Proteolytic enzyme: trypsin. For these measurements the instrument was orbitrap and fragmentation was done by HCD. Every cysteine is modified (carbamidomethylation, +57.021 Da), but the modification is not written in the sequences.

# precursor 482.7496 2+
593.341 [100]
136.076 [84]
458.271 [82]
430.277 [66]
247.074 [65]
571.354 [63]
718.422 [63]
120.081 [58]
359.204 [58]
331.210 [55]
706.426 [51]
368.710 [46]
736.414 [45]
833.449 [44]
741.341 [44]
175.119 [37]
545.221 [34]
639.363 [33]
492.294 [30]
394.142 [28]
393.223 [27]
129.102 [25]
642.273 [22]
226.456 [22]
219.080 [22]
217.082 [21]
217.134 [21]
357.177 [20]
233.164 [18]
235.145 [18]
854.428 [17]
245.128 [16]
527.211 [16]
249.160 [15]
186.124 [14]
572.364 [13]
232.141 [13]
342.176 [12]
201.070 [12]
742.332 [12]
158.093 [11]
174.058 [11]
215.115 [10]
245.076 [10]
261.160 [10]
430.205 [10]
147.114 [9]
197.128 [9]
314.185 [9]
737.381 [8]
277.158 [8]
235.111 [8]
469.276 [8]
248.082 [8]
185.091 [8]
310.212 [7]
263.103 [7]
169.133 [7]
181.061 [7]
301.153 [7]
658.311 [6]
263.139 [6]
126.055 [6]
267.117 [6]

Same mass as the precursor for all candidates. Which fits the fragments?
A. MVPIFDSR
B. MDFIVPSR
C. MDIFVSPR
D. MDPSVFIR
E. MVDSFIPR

B fits best.

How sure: near certain
Assigned peaks: 175.119 (y1 +R), 359.204 (y3 +PS), 458.271 (y4 +V), 571.354 (y5 +I), 718.422 (y6 +F), 833.449 (y7 +D), 247.074 (b2 +MD), 394.142 (b3 +F), 158.093 (y1-NH3), 342.176 (y3-NH3), 219.080 (a2), 310.212 (int IVP), 120.081 (immonium F)
Further peaks fit a co-eluting peptide: DEGKDPVLYVVGR, charge 3, m/z 482.92; its peaks: 232.141 (y2), 245.076 (b2), 331.210 (y3), 430.277 (y4), 545.221 (b5), 593.341 (y5), 642.273 (b6), 706.426 (y6), 741.341 (b7), 854.428 (b8)